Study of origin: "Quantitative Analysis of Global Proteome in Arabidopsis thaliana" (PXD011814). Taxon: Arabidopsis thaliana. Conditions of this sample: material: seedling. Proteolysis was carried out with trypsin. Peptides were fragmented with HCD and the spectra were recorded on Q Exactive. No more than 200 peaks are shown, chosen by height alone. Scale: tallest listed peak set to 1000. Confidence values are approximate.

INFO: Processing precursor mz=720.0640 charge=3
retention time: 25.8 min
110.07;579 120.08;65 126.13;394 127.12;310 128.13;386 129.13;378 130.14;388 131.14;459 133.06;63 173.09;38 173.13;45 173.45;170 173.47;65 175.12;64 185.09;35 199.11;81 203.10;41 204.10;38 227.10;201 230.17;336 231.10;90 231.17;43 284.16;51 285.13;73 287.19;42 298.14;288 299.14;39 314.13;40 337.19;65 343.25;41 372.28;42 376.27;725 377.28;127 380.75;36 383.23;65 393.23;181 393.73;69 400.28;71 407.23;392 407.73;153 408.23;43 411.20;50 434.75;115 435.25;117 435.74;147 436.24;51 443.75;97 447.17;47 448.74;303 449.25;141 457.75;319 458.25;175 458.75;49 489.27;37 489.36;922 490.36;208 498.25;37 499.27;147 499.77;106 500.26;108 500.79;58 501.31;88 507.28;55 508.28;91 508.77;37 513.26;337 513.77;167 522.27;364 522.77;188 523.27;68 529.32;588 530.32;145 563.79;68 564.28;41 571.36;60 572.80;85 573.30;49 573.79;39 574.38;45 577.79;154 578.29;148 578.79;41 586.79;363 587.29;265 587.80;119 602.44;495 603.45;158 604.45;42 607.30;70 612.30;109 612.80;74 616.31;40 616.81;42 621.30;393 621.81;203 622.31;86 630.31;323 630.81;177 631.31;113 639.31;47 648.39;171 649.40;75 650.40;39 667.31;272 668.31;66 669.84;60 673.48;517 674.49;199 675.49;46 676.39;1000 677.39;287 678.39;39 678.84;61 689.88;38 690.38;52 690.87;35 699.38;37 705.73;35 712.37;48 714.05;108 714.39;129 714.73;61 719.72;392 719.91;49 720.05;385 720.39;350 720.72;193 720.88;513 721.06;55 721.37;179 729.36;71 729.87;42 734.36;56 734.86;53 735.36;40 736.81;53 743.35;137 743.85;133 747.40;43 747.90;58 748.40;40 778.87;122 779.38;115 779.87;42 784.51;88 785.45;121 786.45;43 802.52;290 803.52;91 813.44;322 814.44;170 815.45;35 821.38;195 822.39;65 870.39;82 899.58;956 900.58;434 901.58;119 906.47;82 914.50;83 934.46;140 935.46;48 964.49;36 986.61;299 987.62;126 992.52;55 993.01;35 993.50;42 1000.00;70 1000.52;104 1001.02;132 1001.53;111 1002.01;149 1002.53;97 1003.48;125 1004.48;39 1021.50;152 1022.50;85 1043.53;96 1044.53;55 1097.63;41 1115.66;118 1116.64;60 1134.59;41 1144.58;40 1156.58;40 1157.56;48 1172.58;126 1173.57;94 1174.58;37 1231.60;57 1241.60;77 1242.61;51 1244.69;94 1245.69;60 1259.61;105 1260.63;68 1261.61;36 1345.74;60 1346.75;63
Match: (tmt)-GIEFHTEESPEAIIK(tmt)
Match confidence: 0.99
PTMs: a TMT 6/10/11-plex tag on the N-terminus and a TMT 6/10/11-plex tag on K15 | Elemental formula: C92[13C]8H158N20[15N]2O30 | Mass error: -1.0 ppm | Share of listed intensity explained: 70% | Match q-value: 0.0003 | Precursor neutral mass: 2157.170 Da | Order taken from the database: none
Identified fragments: [(376.27, "y1"), (489.36, "y2"), (602.44, "y3"), (673.48, "y4"), (802.52, "y5"), (899.58, "y6"), (986.61, "y7"), (1115.66, "y8"), (1244.69, "y9"), (1345.74, "y10"), (287.19, "b1"), (400.28, "b2"), (529.32, "b3"), (676.39, "b4"), (813.44, "b5"), (407.23, "b5²⁺"), (914.50, "b6"), (457.75, "b6²⁺"), (1043.53, "b7"), (522.27, "b7²⁺"), (1172.58, "b8"), (586.79, "b8²⁺"), (1259.61, "b9"), (630.31, "b9²⁺"), (678.84, "b10²⁺"), (743.35, "b11²⁺"), (778.87, "b12²⁺"), (784.51, "y5-H2O"), (1097.63, "y8-H2O"), (448.74, "b6-H2O²⁺"), (513.26, "b7-H2O²⁺"), (577.79, "b8-H2O²⁺"), (1241.60, "b9-H2O"), (621.30, "b9-H2O²⁺"), (669.84, "b10-H2O²⁺"), (734.36, "b11-H2O²⁺"), (372.28, "a2"), (648.39, "a4"), (785.45, "a5"), (1144.58, "a8"), (185.09, "SP internal"), (199.11, "PE-CO internal"), (203.10, "TE-CO internal"), (227.10, "PE internal"), (231.10, "TE internal"), (285.13, "FH internal"), (298.14, "PEA internal"), (314.13, "ESP internal"), (110.07, "imm. H"), (120.08, "imm. F"), (230.17, "whole tag"), (126.13, "tag reporter"), (127.12, "tag reporter"), (128.13, "tag reporter"), (129.13, "tag reporter"), (130.14, "tag reporter"), (131.14, "tag reporter"), (231.17, "whole tag+i"), (299.14, "PEA internal+i"), (377.28, "y1+i"), (407.73, "b5²⁺+i"), (408.23, "b5²⁺+2i"), (449.25, "b6-H2O²⁺+i"), (458.25, "b6²⁺+i"), (458.75, "b6²⁺+2i"), (490.36, "y2+i"), (513.77, "b7-H2O²⁺+i"), (522.77, "b7²⁺+i"), (523.27, "b7²⁺+2i"), (530.32, "b3+i"), (578.29, "b8-H2O²⁺+i"), (578.79, "b8-H2O²⁺+2i"), (587.29, "b8²⁺+i"), (587.80, "b8²⁺+2i"), (603.45, "y3+i"), (604.45, "y3+2i"), (621.81, "b9-H2O²⁺+i"), (622.31, "b9-H2O²⁺+2i"), (630.81, "b9²⁺+i"), (631.31, "b9²⁺+2i"), (649.40, "a4+i"), (650.40, "a4+2i"), (674.49, "y4+i"), (675.49, "y4+2i"), (677.39, "b4+i"), (678.39, "b4+2i"), (734.86, "b11-H2O²⁺+i"), (735.36, "b11-H2O²⁺+2i"), (743.85, "b11²⁺+i"), (779.38, "b12²⁺+i"), (779.87, "b12²⁺+2i"), (786.45, "a5+i"), (803.52, "y5+i"), (814.44, "b5+i"), (815.45, "b5+2i"), (900.58, "y6+i"), (901.58, "y6+2i"), (987.62, "y7+i"), (1044.53, "b7+i"), (1173.57, "b8+i"), (1174.58, "b8+2i"), (1242.61, "b9-H2O+i"), (1245.69, "y9+i"), (1346.75, "y10+i")]